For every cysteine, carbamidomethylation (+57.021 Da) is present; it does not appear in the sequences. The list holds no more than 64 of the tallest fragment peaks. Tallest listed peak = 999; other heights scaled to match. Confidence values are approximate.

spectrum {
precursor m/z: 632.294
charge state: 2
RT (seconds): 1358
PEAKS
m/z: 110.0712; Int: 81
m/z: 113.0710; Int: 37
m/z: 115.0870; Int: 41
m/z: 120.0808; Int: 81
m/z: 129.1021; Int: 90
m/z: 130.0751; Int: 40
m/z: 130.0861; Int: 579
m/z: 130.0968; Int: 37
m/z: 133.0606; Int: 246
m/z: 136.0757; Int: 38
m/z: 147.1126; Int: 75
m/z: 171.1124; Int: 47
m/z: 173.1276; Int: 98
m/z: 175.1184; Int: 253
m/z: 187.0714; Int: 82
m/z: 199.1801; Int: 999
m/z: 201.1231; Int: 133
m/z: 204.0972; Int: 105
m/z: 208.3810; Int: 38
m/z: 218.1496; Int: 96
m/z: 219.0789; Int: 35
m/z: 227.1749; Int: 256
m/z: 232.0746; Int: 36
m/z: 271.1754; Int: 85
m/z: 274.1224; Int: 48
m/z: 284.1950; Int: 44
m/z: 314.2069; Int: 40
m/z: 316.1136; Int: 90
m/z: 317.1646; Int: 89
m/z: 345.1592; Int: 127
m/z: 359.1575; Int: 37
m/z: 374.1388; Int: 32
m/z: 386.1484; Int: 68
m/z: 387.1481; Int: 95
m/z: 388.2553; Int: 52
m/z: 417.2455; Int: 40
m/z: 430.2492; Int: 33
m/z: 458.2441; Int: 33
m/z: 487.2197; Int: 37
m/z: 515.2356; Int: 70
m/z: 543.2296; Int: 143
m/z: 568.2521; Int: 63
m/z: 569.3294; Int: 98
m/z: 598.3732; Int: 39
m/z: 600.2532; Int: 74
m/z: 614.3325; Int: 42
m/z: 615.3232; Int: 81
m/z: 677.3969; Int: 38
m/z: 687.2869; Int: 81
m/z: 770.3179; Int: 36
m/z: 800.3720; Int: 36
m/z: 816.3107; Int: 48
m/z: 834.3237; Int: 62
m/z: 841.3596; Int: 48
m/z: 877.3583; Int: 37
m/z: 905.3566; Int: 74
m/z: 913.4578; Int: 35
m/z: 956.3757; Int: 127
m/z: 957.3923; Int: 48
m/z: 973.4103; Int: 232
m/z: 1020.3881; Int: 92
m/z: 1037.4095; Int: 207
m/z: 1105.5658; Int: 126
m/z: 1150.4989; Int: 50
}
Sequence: LLGSFNHGSM(ox)AN
Match confidence: almost certain, 99%
Monoisotopic mass: 1262.5714 Da | Share of listed intensity explained: 40% | Bonds covered: 6 of 11 | Stretches of unproven order: S4-S9
Peak annotations: 110.0712 is immonium H, 120.0808 is immonium F, 133.0606 is y1, 187.0714 is y2-NH3, 199.1801 is a2, 204.0972 is y2, 227.1749 is b2, 284.1950 is b3, 614.3325 is b6-H2O, 913.4578 is b9, 973.4103 is y10-CH4SO, 1020.3881 is y10-NH3, 1037.4095 is y10, 1150.4989 is y11

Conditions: The enzyme used for digestion was trypsin. Mass spectrometer Q Exactive, fragmentation HCD.